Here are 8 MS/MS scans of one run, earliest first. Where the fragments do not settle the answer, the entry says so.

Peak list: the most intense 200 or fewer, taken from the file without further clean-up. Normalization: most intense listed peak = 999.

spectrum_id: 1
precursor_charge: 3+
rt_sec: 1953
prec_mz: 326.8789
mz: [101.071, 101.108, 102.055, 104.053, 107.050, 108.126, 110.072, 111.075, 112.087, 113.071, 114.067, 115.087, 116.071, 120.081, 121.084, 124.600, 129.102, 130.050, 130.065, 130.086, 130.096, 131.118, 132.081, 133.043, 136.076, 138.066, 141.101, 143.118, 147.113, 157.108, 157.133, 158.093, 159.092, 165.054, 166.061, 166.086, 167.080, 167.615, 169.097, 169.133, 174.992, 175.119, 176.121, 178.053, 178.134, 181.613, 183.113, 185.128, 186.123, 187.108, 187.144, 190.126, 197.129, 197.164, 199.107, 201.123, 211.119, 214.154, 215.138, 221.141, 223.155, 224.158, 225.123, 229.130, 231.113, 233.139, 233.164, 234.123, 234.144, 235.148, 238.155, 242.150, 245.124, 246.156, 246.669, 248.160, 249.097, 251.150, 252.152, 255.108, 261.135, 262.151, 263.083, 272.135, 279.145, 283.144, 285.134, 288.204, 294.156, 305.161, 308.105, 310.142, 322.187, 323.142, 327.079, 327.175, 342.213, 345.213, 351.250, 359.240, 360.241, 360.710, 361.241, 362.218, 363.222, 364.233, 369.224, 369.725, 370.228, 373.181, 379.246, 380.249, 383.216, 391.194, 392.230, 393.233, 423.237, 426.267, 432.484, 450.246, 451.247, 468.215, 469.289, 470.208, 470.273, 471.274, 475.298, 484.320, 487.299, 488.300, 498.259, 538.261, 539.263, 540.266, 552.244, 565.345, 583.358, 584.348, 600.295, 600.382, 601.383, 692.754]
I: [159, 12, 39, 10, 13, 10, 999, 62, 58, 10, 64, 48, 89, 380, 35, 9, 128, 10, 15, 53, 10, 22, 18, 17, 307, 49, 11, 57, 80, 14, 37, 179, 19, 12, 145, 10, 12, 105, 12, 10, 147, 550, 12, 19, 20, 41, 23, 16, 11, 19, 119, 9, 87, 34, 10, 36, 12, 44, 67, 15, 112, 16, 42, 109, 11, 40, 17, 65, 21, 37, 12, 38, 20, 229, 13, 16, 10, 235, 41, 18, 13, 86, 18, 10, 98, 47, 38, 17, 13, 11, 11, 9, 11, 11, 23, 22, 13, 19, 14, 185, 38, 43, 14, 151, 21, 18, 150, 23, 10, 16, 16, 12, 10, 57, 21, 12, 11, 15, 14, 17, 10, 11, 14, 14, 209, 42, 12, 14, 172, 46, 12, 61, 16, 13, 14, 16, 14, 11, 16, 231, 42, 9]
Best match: KIHLQIAR
ID confidence: confident
Calculated mass: 977.6134 Da
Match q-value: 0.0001
What each peak is: {"101.071": "imm. Q", "101.108": "a1", "110.072": "imm. H", "111.075": "imm. H isotope", "112.087": "imm. R-NH3", "157.108": "y1-H2O", "157.133": "internal IA-CO", "158.093": "y1-NH3", "175.119": "y1", "176.121": "y1 isotope", "181.613": "b3-NH3 2+", "185.128": "internal IA", "190.126": "b3 2+", "214.154": "internal LQ-CO", "223.155": "internal IH-CO", "224.158": "internal IH-CO isotope", "229.130": "y2-NH3", "238.155": "b4-NH3 2+", "242.150": "internal LQ", "246.156": "y2", "246.669": "b4 2+", "251.150": "internal IH", "252.152": "internal IH isotope", "342.213": "y3-NH3", "351.250": "a3", "359.240": "y3", "360.241": "y3 isotope", "360.710": "y6-NH3 2+", "361.241": "y3 2nd isotope", "362.218": "b3-NH3", "363.222": "b3-NH3 isotope", "364.233": "internal IHL", "369.224": "y6 2+", "369.725": "y6 2+ isotope", "370.228": "y6 2+ 2nd isotope", "379.246": "b3", "469.289": "y4-H2O", "470.273": "y4-NH3", "471.274": "y4-NH3 isotope", "475.298": "b4-NH3", "487.299": "y4", "488.300": "y4 isotope", "583.358": "y5-NH3", "600.382": "y5", "601.383": "y5 isotope"}

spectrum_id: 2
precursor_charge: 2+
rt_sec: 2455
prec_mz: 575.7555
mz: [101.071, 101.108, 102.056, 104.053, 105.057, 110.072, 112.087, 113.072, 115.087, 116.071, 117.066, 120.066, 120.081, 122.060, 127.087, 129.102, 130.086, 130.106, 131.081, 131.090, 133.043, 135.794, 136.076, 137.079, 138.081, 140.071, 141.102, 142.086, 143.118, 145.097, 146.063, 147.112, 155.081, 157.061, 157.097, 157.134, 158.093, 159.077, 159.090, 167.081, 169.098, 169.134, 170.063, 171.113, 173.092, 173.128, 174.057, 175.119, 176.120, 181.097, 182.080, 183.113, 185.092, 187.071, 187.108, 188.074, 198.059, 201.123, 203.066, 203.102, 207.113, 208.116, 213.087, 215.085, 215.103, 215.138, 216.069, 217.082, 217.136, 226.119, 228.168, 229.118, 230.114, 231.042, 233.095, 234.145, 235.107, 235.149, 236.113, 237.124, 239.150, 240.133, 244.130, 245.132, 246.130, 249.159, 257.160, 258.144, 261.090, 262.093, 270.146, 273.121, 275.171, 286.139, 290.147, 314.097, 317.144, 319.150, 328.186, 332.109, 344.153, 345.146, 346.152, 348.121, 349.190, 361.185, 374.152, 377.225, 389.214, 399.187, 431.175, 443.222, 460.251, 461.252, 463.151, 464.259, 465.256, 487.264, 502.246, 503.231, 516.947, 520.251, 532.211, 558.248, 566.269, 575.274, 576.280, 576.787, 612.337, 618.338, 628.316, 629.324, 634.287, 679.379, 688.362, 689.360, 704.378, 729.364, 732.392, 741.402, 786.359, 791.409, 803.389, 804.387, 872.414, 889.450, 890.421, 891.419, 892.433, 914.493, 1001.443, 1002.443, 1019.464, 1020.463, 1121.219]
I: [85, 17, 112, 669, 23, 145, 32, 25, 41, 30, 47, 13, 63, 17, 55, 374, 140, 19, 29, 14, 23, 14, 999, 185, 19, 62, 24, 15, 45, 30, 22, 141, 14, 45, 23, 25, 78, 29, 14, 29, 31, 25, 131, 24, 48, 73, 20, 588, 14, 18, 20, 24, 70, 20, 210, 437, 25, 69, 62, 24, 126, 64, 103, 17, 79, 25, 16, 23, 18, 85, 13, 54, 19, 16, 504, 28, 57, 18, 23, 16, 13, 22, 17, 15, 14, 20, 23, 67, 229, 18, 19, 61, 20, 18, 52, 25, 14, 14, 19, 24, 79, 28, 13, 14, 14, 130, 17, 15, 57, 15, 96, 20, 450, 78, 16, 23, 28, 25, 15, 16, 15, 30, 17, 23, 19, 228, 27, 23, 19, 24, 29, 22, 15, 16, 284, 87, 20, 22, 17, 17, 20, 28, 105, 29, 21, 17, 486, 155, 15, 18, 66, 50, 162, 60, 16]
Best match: MESDLDVADR
ID confidence: confident
Calculated mass: 1149.4972 Da
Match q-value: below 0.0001
What each peak is: {"102.056": "imm. E", "104.053": "imm. M", "105.057": "imm. M isotope", "112.087": "imm. R-NH3", "143.118": "internal VA-CO", "158.093": "y1-NH3", "159.077": "internal AD-CO", "171.113": "internal VA", "175.119": "y1", "176.120": "y1 isotope", "187.071": "internal AD", "187.108": "internal DV-CO", "201.123": "internal DL-CO", "203.066": "internal SD", "215.103": "internal DV", "217.082": "internal ES", "229.118": "internal DL", "233.095": "a2", "261.090": "b2", "262.093": "b2 isotope", "273.121": "y2-NH3", "286.139": "internal DVA", "290.147": "y2", "314.097": "internal ESD-H2O", "328.186": "internal LDV", "332.109": "internal ESD", "344.153": "y3-NH3", "348.121": "b3", "361.185": "y3", "431.175": "internal SDLD", "443.222": "y4-NH3", "460.251": "y4", "461.252": "y4 isotope", "463.151": "b4", "558.248": "y5-NH3", "688.362": "y6", "689.360": "y6 isotope", "786.359": "y7-NH3", "803.389": "y7", "804.387": "y7 isotope", "872.414": "y8-H2O", "890.421": "y8", "891.419": "y8 isotope", "1019.464": "y9", "1020.463": "y9 isotope"}

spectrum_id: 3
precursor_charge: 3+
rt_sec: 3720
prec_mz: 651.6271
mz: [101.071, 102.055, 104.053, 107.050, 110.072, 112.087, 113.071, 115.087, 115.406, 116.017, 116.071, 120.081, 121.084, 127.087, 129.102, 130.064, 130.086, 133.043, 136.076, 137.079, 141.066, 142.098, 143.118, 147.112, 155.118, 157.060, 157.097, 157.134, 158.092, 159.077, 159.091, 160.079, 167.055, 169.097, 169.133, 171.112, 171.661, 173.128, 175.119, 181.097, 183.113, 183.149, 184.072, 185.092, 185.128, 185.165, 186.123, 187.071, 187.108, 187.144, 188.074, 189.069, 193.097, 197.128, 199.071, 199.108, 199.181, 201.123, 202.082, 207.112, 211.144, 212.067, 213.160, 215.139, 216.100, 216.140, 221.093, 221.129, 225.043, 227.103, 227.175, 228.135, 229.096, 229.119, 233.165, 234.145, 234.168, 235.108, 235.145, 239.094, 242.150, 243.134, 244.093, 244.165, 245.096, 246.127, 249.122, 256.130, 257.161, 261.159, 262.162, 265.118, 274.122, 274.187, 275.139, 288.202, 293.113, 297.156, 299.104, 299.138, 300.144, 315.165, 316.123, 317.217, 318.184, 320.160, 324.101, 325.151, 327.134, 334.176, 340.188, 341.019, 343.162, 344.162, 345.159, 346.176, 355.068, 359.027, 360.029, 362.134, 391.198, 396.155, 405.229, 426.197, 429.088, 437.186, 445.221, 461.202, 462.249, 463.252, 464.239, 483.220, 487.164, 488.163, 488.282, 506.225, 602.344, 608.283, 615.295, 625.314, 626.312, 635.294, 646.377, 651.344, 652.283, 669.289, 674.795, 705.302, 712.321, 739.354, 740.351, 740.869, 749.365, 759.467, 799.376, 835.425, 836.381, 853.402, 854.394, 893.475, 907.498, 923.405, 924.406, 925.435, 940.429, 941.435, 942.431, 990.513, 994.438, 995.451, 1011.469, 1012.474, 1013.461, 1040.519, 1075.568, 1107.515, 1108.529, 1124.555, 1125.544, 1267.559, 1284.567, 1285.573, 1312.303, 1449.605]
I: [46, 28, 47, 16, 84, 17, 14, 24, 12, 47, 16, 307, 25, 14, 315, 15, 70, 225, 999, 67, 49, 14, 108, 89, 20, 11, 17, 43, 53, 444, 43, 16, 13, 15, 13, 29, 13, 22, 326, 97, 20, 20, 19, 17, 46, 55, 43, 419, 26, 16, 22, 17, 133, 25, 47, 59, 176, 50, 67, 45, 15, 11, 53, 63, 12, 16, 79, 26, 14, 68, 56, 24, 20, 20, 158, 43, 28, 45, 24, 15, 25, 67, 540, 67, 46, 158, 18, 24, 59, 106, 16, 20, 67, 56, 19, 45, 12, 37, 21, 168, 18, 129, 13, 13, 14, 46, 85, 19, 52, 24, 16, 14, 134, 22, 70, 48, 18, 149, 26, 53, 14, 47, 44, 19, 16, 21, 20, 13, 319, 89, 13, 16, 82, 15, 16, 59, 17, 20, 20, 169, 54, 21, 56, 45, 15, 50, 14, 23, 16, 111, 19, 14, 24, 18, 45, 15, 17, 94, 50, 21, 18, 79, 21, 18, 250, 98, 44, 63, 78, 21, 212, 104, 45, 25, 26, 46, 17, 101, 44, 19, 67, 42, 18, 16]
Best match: DAGVYYC[Carbamidomethyl]LASNNYGMVR
ID confidence: confident
Calculated mass: 1951.8557 Da
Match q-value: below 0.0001
What each peak is: {"104.053": "imm. M", "112.087": "imm. R-NH3", "129.102": "internal GV-CO", "133.043": "imm. C(cam)", "136.076": "imm. Y", "137.079": "imm. Y isotope", "157.097": "internal GV", "157.134": "internal LA-CO", "158.092": "y1-NH3", "159.077": "a2", "160.079": "a2 isotope", "175.119": "y1", "184.072": "internal SN-H2O", "185.128": "internal LA", "187.071": "b2", "188.074": "b2 isotope", "189.069": "internal GM", "193.097": "internal YG-CO", "202.082": "internal SN", "216.100": "a3", "221.093": "internal YG", "228.135": "internal AGV", "244.093": "b3", "245.096": "b3 isotope", "246.127": "internal C[Carbamidomethyl]L-CO", "257.161": "y2-NH3", "274.122": "internal C[Carbamidomethyl]L", "274.187": "y2", "299.138": "internal YY-CO", "300.144": "internal YY-CO isotope", "315.165": "a4", "316.123": "internal SNN", "320.160": "internal GVY", "324.101": "internal YC[Carbamidomethyl]", "325.151": "b4-H2O", "327.134": "internal YY", "343.162": "b4", "344.162": "b4 isotope", "345.159": "internal C[Carbamidomethyl]LA", "391.198": "internal AGVY", "405.229": "y3", "437.186": "internal YC[Carbamidomethyl]L", "445.221": "y4-NH3", "462.249": "y4", "463.252": "y4 isotope", "487.164": "internal YYC[Carbamidomethyl]", "488.163": "internal YYC[Carbamidomethyl] isotope", "506.225": "b5", "608.283": "y5-NH3", "625.314": "y5", "626.312": "y5 isotope", "669.289": "b6", "739.354": "y6", "740.351": "y6 isotope", "836.381": "y7-NH3", "853.402": "y7", "923.405": "y8-NH3", "924.406": "y8-NH3 isotope", "940.429": "y8", "941.435": "y8 isotope", "942.431": "y8 2nd isotope", "994.438": "y9-NH3", "1011.469": "y9", "1012.474": "y9 isotope", "1124.555": "y10", "1267.559": "y11-NH3"}

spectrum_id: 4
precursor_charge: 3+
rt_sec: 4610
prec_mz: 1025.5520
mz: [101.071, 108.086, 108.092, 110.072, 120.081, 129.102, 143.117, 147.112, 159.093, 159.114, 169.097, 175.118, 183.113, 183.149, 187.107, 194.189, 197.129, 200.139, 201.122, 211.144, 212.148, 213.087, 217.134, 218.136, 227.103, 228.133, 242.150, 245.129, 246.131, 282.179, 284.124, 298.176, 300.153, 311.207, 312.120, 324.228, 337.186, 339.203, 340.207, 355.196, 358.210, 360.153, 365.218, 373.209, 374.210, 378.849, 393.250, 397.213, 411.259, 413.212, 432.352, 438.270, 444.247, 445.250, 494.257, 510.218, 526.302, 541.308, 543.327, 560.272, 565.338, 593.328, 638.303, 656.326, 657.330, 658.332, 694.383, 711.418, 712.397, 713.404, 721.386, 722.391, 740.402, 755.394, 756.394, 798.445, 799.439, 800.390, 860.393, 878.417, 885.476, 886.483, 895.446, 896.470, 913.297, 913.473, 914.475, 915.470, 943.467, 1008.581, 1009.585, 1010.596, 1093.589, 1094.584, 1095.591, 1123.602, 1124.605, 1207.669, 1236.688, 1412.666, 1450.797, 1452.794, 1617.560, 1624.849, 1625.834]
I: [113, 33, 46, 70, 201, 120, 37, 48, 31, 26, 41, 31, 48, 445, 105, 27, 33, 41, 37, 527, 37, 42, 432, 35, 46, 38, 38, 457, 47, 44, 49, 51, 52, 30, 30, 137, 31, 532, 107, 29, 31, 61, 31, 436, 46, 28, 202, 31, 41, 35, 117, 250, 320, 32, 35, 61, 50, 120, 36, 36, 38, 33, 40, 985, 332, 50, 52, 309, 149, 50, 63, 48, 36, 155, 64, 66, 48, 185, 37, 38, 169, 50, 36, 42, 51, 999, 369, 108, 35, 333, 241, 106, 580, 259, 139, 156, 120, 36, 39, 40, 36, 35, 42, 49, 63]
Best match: KGGQAVDSGIPLLSVSDPFIPLQVPDAPEK
ID confidence: probable
Calculated mass: 3073.6336 Da
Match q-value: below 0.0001
What each peak is: {"101.071": "imm. Q", "120.081": "imm. F", "129.102": "y1-H2O", "147.112": "y1", "169.097": "b2-NH3", "183.113": "internal LS-H2O", "183.149": "internal IP-CO", "187.107": "y3 2+", "197.129": "internal VP", "200.139": "internal QV-CO", "201.122": "internal LS", "211.144": "internal IP", "212.148": "internal IP isotope", "213.087": "internal DP", "217.134": "internal PF-CO", "218.136": "internal PF-CO isotope", "227.103": "internal PE", "228.133": "internal QV", "242.150": "internal LQ", "245.129": "internal PF", "246.131": "internal PF isotope", "284.124": "internal PDA", "324.228": "internal IPL", "339.203": "internal PLQ", "340.207": "internal PLQ isotope", "355.196": "y3-H2O", "358.210": "internal PFI", "360.153": "internal DPF", "373.209": "y3", "374.210": "y3 isotope", "411.259": "internal PLLS", "438.270": "internal PLQV", "444.247": "y4", "445.250": "y4 isotope", "510.218": "internal PDAPE", "541.308": "b6", "638.303": "y6-H2O", "656.326": "b7", "657.330": "b7 isotope", "658.332": "b7 2nd isotope", "755.394": "y7", "756.394": "y7 isotope", "800.390": "b9", "885.476": "a10", "886.483": "a10 isotope", "913.473": "b10", "914.475": "b10 isotope", "1093.589": "y10", "1094.584": "y10 isotope", "1095.591": "y10 2nd isotope", "1123.602": "b12", "1124.605": "b12 isotope", "1236.688": "b13", "1450.797": "y13", "1624.849": "b17"}

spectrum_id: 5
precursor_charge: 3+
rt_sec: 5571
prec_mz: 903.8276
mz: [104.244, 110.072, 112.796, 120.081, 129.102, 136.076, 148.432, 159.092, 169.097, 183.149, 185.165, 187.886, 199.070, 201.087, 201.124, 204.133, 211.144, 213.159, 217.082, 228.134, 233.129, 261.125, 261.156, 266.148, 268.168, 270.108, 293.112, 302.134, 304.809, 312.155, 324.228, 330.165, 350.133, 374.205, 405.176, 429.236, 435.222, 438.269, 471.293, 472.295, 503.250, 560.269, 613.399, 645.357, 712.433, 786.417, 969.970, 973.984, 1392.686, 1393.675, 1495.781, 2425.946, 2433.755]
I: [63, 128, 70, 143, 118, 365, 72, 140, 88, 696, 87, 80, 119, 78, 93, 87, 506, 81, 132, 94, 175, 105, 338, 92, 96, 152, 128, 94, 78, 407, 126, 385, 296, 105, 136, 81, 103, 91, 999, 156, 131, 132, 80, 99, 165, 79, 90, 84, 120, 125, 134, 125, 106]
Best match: ESLVLPIYEGIPILNC[Carbamidomethyl]WGALPLGGK
ID confidence: probable
Calculated mass: 2708.4611 Da
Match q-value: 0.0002
What each peak is: {"129.102": "y1-H2O", "136.076": "imm. Y", "159.092": "imm. W", "199.070": "b2-H2O", "204.133": "y2", "217.082": "b2", "228.134": "internal LGG", "261.156": "y3", "312.155": "b3-H2O", "324.228": "internal LPI", "330.165": "b3", "350.133": "internal YEG", "374.205": "internal PIY", "429.236": "b4", "438.269": "internal PILN", "471.293": "y5", "472.295": "y5 isotope", "503.250": "internal PIYE", "560.269": "internal PIYEG", "712.433": "y8"}

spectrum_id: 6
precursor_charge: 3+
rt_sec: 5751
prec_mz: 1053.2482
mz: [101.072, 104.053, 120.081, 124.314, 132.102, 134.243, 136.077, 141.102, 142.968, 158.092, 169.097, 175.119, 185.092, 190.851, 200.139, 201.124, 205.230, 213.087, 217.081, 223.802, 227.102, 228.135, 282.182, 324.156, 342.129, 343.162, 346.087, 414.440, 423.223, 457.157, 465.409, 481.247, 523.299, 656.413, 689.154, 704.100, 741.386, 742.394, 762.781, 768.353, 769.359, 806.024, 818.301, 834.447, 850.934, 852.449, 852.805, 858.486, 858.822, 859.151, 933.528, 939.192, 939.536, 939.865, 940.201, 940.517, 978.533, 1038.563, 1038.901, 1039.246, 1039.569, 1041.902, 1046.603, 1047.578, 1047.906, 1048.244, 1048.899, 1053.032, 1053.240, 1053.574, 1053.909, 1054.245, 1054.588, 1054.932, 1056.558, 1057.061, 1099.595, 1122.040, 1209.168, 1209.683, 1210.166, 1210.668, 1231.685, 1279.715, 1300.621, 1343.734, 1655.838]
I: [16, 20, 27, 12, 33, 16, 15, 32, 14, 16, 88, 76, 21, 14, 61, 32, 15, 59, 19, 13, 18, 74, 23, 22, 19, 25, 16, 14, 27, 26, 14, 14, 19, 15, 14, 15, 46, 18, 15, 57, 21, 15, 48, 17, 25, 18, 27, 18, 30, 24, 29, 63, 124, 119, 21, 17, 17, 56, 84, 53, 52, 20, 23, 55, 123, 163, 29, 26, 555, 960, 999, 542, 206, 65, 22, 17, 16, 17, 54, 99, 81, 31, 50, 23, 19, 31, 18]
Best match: NLDIERPTYTNLNRLIGQIVSSITASLR
ID confidence: probable
Calculated mass: 3156.7255 Da
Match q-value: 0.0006
What each peak is: {"101.072": "imm. Q", "136.077": "imm. Y", "158.092": "y1-NH3", "175.119": "y1", "200.139": "a2", "228.135": "b2", "343.162": "b3", "741.386": "b6", "742.394": "b6 isotope", "834.447": "y8", "850.934": "b14 2+", "933.528": "y9", "939.192": "y25 3+", "1046.603": "y10", "1047.578": "parent-NH3 3+", "1047.906": "parent-NH3 3+ isotope", "1048.244": "parent-NH3 3+ 2nd isotope", "1053.240": "parent 3+", "1053.574": "parent 3+ isotope", "1053.909": "parent 3+ 2nd isotope", "1054.245": "parent 3+ 3rd isotope", "1056.558": "b18 2+", "1057.061": "b18 2+ isotope", "1209.168": "y22 2+", "1231.685": "y12", "1300.621": "b11-NH3"}

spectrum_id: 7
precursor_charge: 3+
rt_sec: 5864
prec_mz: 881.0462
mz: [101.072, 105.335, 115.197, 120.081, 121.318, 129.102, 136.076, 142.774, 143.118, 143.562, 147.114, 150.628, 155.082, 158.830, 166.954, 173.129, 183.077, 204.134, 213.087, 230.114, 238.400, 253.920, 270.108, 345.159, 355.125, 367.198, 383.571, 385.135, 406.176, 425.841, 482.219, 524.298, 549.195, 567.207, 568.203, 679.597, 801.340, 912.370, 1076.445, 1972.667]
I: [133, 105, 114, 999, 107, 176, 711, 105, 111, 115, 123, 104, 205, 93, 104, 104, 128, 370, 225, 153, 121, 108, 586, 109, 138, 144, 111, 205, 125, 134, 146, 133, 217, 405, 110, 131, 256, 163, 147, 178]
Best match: [Gln->pyro-Glu]-QADGPDMQSLFTQYFQSMTDYGK
ID confidence: probable
Calculated mass: 2640.1149 Da
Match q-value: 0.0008
What each peak is: {"101.072": "imm. Q", "120.081": "imm. F", "129.102": "y1-H2O", "136.076": "imm. Y", "147.114": "y1", "155.082": "a2", "183.077": "b2", "204.134": "y2", "213.087": "internal PD", "230.114": "internal TQ", "270.108": "a3", "355.125": "b4", "367.198": "y3", "385.135": "internal DGPD", "482.219": "y4", "549.195": "b6-H2O", "567.207": "b6", "801.340": "y7", "912.370": "y8-NH3"}

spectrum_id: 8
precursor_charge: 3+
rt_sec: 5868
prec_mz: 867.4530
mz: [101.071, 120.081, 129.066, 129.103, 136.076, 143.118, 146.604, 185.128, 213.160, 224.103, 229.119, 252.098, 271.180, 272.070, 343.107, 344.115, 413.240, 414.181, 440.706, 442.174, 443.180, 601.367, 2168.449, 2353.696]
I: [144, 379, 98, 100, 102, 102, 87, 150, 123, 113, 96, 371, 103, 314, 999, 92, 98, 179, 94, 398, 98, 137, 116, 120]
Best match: [Gln->pyro-Glu]-QC[Carbamidomethyl]AVVELALDTIKQYFHAGGVGLK
ID confidence: possible
What each peak is: {"101.071": "imm. Q", "120.081": "imm. F", "129.066": "internal AG", "129.103": "y1-H2O", "136.076": "imm. Y", "185.128": "internal LA", "229.119": "internal VE", "272.070": "b2", "343.107": "b3", "413.240": "internal VELA", "414.181": "a4", "442.174": "b4", "443.180": "b4 isotope", "601.367": "y7"}

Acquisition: The sample was obtained from Mus musculus. The sample: strain: C57BL/6J; material: hippocampus; time: 7 days after status epilepticus induction. Digestion enzyme: trypsin. What were the spectra measured on? Q Exactive.